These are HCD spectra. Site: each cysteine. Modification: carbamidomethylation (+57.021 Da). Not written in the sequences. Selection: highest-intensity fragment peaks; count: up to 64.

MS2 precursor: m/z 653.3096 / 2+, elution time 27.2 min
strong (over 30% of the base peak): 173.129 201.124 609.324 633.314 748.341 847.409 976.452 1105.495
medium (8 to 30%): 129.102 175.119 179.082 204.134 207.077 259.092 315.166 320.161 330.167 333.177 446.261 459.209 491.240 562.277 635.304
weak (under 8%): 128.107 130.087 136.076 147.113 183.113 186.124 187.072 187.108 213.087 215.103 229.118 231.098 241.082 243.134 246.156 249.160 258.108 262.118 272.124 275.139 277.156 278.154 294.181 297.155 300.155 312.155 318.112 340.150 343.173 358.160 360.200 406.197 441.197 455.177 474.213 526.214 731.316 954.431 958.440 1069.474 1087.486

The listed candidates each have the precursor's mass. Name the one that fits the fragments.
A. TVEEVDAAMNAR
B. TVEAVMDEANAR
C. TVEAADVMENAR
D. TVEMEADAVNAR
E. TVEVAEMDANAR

Best fit: A
Matches among the b and y ions: 13 for A, 7 for B, 7 for C, 7 for D and 7 for E.

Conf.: 0.99
Assigned peaks:
| m/z | ion |
|---|---|
| 173.13 | a2+ |
| 175.12 | y1+ |
| 183.11 | b2-H2O+ |
| 187.07 | internal DA |
| 187.11 | internal VD-CO |
| 201.12 | b2+ |
| 215.10 | internal VD |
| 229.12 | internal VE |
| 231.10 | internal EE-CO |
| 241.08 | internal EE-H2O |
| 246.16 | y2+ |
| 258.11 | internal DAA |
| 259.09 | internal EE |
| 312.16 | b3-H2O+ |
| 330.17 | b3+ |
| 340.15 | internal VEE-H2O |
| 343.17 | y3-NH3+ |
| 358.16 | internal VEE |
| 360.20 | y3+ |
| 441.20 | b4-H2O+ |
| 459.21 | b4+ |
| 474.21 | y4-NH3+ |
| 491.24 | y4+ |
| 562.28 | y5+ |
| 633.31 | y6+ |
| 731.32 | y7-NH3+ |
| 748.34 | y7+ |
| 847.41 | y8+ |
| 958.44 | y9-H2O+ |
| 976.45 | y9+ |
| 1087.49 | y10-H2O+ |
| 1105.50 | y10+ |